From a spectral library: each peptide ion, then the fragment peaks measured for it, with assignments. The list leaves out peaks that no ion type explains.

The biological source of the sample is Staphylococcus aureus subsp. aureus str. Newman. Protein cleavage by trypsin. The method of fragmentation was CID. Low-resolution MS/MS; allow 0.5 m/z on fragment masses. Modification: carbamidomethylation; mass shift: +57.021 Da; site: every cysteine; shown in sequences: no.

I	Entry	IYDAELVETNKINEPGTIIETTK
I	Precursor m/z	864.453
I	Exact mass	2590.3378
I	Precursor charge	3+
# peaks
480.40		41 = y9^2
591.40		15 = y5
704.48		15 = y6
705.47		26 = b6
706.52		10 = b6 iso1
752.37		18 = b13^2
779.84		24 = y14^2
804.43		36 = b7
805.50		30 = y7
816.70		67 = b14^2
829.86		58 = y15^2
894.90		51 = y16^2
944.66		78 = b17^2
959.59		100 = y9
1001.03		41 = b18^2 or y18^2
1034.64		10 = b9
1057.99		13 = b19^2
1065.17		12 = y19^2
1158.53		45 = y21^2
1202.81		33 = y11
1240.03		14 = y22^2
1389.85		11 = b12
1390.84		10 = b12 iso1
//
Posterior probability: 0.99

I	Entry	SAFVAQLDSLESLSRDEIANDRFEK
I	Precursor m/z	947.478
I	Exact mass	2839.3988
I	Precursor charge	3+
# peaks
306.21		3 = b3
476.31		4 = b5
579.49		4 = y4
813.08		11 = y21^3
840.63		9 = y14^2
845.98		16 = y22^3
879.51		4 = y7
895.24		43 = y23^3
905.34		8 = y15^2
992.61		6 = y8
1005.38		27 = y17^2
1017.24		3 = b19^2
1062.87		28 = y18^2
1119.45		40 = y19^2
1174.51		15 = y20-H2O^2 or y20-NH3^2
1183.46		44 = y20^2
1218.93		100 = y21^2
1268.60		32 = y22^2
1283.34		5 = b23^2
1342.06		13 = y23^2
1347.96		8 = b24^2
//
Posterior probability: 0.99

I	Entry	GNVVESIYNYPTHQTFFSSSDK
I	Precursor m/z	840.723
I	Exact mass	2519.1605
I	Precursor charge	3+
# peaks
270.98		5 = b3
370.28		3 = b4
499.21		3 = b5
691.38		16 = y12^2
699.50		2 = b7
773.10		14 = y13^2
911.71		70 = y15^2
968.03		8 = y16^2
1011.78		50 = y17^2
1046.54		3 = y9
1067.33		10 = y18-H2O^2 or y18-NH3^2
1076.33		100 = y18^2
1125.60		38 = y19^2
//
Posterior probability: 0.90

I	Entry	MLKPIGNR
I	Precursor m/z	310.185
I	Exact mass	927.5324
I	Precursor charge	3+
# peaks
217.14		9 = a2
245.08		5 = b2
292.34		5 = b5^2
304.54		8 = precursor-H2O^3
342.81		40 = y6^2
346.22		12 = y3
399.36		100 = y7^2
556.44		20 = y5
557.33		4 = y5 iso1
//
Posterior probability: 0.99

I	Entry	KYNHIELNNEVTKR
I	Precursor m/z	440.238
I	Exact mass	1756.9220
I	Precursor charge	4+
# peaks
404.29		42 = y3
405.49		9 = y3 iso1
406.16		17 = b3
430.89		79 = y7^2
487.39		30 = y8^2
503.36		16 = y4
526.25		23 = b4-NH3
544.09		100 = y13^3
551.93		68 = y9^2
563.96		18 = b9^2
608.63		17 = y10^2
619.50		38 = b10-H2O^2
628.43		19 = b10^2
//
Posterior probability: 0.99